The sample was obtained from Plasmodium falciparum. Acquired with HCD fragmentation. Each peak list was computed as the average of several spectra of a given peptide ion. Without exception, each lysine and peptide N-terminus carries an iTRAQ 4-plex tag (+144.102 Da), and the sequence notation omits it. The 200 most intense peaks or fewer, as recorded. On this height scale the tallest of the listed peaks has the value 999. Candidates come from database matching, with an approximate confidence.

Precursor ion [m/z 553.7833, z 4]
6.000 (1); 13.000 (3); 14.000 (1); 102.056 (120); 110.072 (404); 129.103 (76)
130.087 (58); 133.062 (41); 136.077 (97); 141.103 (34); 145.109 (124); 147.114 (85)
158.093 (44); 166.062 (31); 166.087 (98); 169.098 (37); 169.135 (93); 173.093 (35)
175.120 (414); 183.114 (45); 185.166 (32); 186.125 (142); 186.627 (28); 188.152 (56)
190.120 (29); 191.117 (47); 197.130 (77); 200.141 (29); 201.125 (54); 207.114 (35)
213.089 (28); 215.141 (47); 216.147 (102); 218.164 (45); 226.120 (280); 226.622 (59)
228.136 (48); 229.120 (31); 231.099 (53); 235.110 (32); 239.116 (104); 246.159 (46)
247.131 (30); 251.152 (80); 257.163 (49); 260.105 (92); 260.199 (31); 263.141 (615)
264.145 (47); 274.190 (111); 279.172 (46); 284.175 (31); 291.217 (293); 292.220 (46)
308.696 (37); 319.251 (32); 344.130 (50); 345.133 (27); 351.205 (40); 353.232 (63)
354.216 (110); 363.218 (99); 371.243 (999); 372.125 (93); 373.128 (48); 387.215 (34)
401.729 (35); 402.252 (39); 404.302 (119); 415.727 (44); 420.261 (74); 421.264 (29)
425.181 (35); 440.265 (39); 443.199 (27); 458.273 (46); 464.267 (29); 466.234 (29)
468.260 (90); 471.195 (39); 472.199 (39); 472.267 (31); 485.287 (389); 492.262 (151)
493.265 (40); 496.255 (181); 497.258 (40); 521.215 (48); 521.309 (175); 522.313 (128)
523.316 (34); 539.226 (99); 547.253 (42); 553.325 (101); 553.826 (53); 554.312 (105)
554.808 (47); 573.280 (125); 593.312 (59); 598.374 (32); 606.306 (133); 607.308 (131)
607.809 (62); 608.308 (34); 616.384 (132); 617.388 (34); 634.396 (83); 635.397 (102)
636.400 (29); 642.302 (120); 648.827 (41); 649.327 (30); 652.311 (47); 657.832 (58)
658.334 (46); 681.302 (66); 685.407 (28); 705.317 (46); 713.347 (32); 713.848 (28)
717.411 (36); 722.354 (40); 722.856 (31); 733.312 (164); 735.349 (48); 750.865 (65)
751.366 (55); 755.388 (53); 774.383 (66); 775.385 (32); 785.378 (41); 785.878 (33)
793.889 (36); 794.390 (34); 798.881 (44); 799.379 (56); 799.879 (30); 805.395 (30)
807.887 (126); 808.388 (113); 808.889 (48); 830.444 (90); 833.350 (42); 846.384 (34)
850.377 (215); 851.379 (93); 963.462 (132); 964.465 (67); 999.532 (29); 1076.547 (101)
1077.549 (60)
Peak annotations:
175.120 y(1)
274.190 y(2)
371.243 y(3)
186.125 y(3)(2+)
485.287 y(4)
598.374 y(5)
999.532 y(9)
216.147 b(1)
363.218 b(2)
492.262 b(3)
606.306 b(4)
735.349 b(5)
850.377 b(6)
963.462 b(7)
1076.547 b(8)
657.832 b(10)(2+)
722.354 b(11)(2+)
750.865 b(12)(2+)
807.887 b(13)(2+)
158.093 y(1)-17
257.163 y(2)-17
353.232 y(3)-18
354.216 y(3)-17
468.260 y(4)-17
833.350 b(6)-17
648.827 b(10)-18(2+)
713.347 b(11)-18(2+)
798.881 b(13)-18(2+)
799.379 b(13)-17(2+)
188.152 a(1)
464.267 a(3)
169.135 internal-PV-28
197.130 internal-PV
200.141 internal-NI-28
201.125 internal-DI-28
213.089 internal-TE-18
228.136 internal-NI
229.120 internal-DI
231.099 internal-TE
239.116 internal-HT
251.152 internal-IH
425.181 internal-HTEG
102.056 imm. E
110.072 imm. H
145.109 intact tag
186.627 y(3)(2+) isotope
493.265 b(3) isotope
649.327 b(10)-18(2+) isotope
658.334 b(10)(2+) isotope
713.848 b(11)-18(2+) isotope
722.856 b(11)(2+) isotope
751.366 b(12)(2+) isotope
799.879 b(13)-17(2+) isotope
808.388 b(13)(2+) isotope
808.889 b(13)(2+) 2nd isotope
851.379 b(6) isotope
964.465 b(7) isotope
1077.549 b(8) isotope
Possible peptides: {"AFENEDIIHTEGNINPVR": "near certain, 99%"}
PTMs: only the fixed ones
Theoretical neutral mass: 2211.1042 Da
Explained intensity: 49%
Backbone bonds with an ion: 17 of 17